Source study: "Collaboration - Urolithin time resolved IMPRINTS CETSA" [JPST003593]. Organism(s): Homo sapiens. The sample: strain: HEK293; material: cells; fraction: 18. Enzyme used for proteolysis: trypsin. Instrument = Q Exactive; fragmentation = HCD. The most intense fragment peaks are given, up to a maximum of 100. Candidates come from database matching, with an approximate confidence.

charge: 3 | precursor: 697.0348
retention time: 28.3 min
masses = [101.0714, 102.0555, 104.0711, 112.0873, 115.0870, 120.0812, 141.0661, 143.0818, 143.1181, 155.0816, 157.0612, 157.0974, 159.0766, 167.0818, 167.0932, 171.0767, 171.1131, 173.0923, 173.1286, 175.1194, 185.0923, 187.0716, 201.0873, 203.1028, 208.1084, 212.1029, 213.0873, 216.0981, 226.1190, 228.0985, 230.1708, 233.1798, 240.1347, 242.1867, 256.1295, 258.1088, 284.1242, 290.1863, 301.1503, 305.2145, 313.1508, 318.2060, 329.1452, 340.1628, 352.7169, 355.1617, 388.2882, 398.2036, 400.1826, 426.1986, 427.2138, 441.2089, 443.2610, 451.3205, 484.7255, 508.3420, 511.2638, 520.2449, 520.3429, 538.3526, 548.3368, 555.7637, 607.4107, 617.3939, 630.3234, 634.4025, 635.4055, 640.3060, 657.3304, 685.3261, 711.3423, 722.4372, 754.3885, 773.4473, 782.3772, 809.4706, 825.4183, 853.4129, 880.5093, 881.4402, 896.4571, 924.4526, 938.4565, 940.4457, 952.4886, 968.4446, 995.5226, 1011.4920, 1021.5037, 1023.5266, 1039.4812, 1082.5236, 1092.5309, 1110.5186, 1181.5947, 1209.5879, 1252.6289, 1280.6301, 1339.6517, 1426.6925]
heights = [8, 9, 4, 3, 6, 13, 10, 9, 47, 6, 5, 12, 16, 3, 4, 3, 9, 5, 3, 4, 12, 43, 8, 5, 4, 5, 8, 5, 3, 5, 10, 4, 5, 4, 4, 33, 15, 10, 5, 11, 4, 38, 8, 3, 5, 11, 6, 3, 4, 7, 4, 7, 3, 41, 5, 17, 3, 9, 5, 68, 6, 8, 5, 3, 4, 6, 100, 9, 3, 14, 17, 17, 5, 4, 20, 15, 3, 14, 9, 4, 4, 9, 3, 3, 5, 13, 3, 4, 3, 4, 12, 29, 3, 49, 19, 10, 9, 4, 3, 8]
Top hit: GEAAAERPGEAAVASSPSK(+304.21) (confidence 99%)
Mods: a TMTpro tag on K19
Source protein: Myristoylated alanine-rich C-kinase substrate (MARCKS, P29966)
Organism: Homo sapiens
Neutral mass: 2088.083 Da
What each peak is:
y3: 635.4055
y2: 538.3526
b12: 1110.5186
internal-AV-28: 143.1181
b2: 187.0716
y1: 451.3205
y3(2+): 318.2060
b3: 258.1088
a12: 1082.5236
b8: 782.3772
a13: 1181.5947
y4: 722.4372
a2: 159.0766
internal-PGE: 284.1242
y5: 809.4706
b7: 685.3261
b10: 968.4446
internal-SP-28: 157.0974
internal-SP: 185.0923
b11: 1039.4812
internal-PGEA: 355.1617
intact tag: 305.2145
b13: 1209.5879
y6: 880.5093
Imm-E: 102.0555
b11(2+): 520.2449
internal-AA: 143.0818
a14: 1252.6289
internal-AV: 171.1131
internal-EA: 201.0873
b12(2+): 555.7637
b4: 329.1452
internal-PGEAA: 426.1986
internal-AA-28: 115.0870
internal-PG: 155.0816
b10(2+): 484.7255
y2-18: 520.3429
a8: 754.3885
a4: 301.1503
internal-EA-28: 173.0923
y4-18(2+): 352.7169
b14: 1280.6301
b5: 400.1826
a11: 1011.4920
a10: 940.4457
internal-SP-18: 167.0818
a7: 657.3304
Imm-R-17: 112.0873
y3-18: 617.3939